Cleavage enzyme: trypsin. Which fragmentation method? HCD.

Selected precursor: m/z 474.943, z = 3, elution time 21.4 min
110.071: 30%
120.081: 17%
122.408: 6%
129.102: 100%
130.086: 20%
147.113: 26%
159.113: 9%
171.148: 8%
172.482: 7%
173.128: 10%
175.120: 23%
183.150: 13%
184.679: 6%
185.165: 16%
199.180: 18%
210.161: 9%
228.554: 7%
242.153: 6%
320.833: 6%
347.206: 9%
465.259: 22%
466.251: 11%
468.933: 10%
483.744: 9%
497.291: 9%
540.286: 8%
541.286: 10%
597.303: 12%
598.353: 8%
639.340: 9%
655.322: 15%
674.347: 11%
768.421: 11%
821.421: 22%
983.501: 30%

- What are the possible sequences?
  KVVITNLNGHTAR [0.99]

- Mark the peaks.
  imm. H = 110.071, y1 = 175.120, b2-18 = 210.161, y3 = 347.206, y4-18 = 466.251, parent-18(3+) = 468.933, y9-17(2+) = 483.744, y10-17(2+) = 540.286, y5 = 541.286, y12-17(2+) = 639.340, y6 = 655.322, y7 = 768.421, y9 = 983.501

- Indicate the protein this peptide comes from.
  Elongator complex protein 2 (Elp2, Q91WG4, Mus musculus), residues 48 to 60 (not unique: other genes encoding it, 1).

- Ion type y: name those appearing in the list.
  y1, y3, y5, y6, y7 and y9.

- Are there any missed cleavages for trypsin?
  Total missed: 1 (after K1).